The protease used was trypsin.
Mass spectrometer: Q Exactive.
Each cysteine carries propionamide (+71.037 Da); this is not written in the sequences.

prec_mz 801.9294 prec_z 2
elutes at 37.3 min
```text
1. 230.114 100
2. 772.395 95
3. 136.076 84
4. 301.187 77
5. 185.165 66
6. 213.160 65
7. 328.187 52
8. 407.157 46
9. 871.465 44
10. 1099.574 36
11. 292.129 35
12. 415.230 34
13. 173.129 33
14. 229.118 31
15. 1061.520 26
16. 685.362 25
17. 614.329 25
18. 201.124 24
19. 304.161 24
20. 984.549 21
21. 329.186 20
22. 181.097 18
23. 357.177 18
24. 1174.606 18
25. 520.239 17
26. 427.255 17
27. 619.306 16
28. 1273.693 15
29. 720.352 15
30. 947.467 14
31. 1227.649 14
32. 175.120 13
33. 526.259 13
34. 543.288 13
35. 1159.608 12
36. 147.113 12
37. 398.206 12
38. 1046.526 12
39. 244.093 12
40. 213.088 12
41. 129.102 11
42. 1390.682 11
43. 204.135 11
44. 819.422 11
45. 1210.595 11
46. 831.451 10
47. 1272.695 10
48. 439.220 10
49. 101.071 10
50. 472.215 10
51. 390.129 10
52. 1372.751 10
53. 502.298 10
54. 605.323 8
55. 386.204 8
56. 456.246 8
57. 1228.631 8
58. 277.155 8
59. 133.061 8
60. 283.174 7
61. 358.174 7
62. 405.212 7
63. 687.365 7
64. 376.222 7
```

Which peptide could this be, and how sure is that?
{"VLYQDLVSAAQNPGK": "99%"}

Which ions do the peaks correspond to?
230.114 -> internal-SAA, 772.395 -> y8, 136.076 -> Y immonium, 301.187 -> y3, 185.165 -> a2, 213.160 -> b2, 328.187 -> internal-DLV, 407.157 -> internal-YQD, 871.465 -> y9, 1099.574 -> y11, 292.129 -> internal-YQ, 415.230 -> y4, 229.118 -> internal-DL, 685.362 -> y7, 614.329 -> y6, 201.124 -> internal-DL-28, 984.549 -> y10, 357.177 -> internal-QDL, 520.239 -> internal-LYQD, 619.306 -> b5, 526.259 -> y5-17, 543.288 -> y5, 147.113 -> y1, 398.206 -> y4-17, 244.093 -> internal-QD, 129.102 -> y1-18, 204.135 -> y2, 1210.595 -> y12-17, 101.071 -> Q immonium, 456.246 -> internal-QDLV, 277.155 -> internal-LY, 283.174 -> y3-18, 358.174 -> internal-SAAQ, 405.212 -> internal-LYQ, 376.222 -> b3

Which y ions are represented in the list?
y1, y2, y3, y4, y5, y6, y7, y8, y9, y10 and y11.

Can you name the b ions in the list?
b2, b3 and b5.